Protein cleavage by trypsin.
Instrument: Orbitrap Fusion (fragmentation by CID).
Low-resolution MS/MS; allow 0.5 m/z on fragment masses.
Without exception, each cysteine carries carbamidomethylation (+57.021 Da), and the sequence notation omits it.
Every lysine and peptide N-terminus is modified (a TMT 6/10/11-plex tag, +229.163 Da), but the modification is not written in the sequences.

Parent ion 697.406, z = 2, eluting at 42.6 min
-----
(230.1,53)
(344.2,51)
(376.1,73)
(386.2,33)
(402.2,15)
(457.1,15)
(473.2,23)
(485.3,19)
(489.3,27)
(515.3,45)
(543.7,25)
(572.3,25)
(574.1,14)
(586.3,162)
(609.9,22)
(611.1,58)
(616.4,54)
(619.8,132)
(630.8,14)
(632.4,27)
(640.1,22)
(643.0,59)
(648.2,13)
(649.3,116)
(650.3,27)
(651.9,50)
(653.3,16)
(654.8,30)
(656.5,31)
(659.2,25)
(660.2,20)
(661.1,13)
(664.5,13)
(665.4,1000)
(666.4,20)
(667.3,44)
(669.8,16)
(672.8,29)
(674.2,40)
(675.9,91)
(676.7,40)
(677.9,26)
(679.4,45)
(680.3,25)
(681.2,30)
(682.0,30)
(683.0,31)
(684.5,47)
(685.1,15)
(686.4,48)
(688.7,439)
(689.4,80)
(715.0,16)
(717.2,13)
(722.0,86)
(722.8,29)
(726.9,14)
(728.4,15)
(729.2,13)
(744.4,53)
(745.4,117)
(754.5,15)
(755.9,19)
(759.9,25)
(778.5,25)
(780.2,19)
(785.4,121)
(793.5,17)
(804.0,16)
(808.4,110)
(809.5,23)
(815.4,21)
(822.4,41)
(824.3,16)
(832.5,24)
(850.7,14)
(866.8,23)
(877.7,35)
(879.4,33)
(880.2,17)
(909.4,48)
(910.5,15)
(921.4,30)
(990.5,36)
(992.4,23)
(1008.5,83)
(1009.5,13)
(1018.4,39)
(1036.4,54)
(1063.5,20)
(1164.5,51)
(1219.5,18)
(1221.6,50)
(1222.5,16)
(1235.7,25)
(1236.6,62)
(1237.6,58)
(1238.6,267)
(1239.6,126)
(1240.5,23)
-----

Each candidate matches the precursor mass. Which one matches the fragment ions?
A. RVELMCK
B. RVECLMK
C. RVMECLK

C
Matches among the b and y ions: 8 for A, 7 for B and 11 for C.

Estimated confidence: firm, 98%
Marked peaks:
  376.1 y1
  386.2 b1
  489.3 y2
  616.4 b3
  632.4 y3-NH3
  649.3 y3
  650.3 y3 13C
  688.7 parent-H2O 2+
  745.4 b4
  778.5 y4
  909.4 y5
  910.5 y5 13C
  1008.5 y6
  1009.5 y6 13C
  1018.4 b6